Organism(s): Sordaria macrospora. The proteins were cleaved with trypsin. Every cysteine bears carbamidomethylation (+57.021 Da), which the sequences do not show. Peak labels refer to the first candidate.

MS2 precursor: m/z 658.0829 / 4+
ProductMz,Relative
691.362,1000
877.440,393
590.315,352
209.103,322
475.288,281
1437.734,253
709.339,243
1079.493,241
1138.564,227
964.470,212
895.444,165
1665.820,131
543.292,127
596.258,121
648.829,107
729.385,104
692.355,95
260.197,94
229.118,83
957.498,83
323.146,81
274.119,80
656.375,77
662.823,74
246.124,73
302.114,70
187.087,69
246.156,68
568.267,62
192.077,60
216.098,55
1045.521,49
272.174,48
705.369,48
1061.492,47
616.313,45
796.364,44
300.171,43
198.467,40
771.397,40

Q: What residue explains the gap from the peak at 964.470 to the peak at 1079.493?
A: The peaks are 115.023 apart, matching aspartate (D) with residue mass 115.027.

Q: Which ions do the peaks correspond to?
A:
| m/z | ion |
|---|---|
| 260.197 | y2 +LK |
| 475.288 | y4 +SQ |
| 590.315 | y5 +D |
| 691.362 | y6 +T |
| 877.440 | y7 +W |
| 964.470 | y8 +S |
| 1079.493 | y9 +D |
| 209.103 | b2 +AH |
| 323.146 | b3 +N |
| 596.258 | b5 +SW |
| 709.339 | b6 +L |
| 796.364 | b7 +S |
| 895.444 | b8 +V |
| 1138.564 | b10 +KD |
| 662.823 | b11^2 +W |
| 1437.734 | b12 +I |
| 1665.820 | b14 +LD |
| 1061.492 | y9-H2O |
| 216.098 | internal SQ |
| 229.118 | internal LD |
| 246.124 | internal SW-CO |
| 272.174 | internal WL-CO |
| 274.119 | internal SW |
| 300.171 | internal WL |
| 302.114 | internal DW |
| 543.292 | internal KDWI |

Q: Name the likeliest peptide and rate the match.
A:
- AHNSWLSVKDWILDSWTDSQLK (99%)

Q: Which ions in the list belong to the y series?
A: y2, y4, y5, y6, y7, y8 and y9.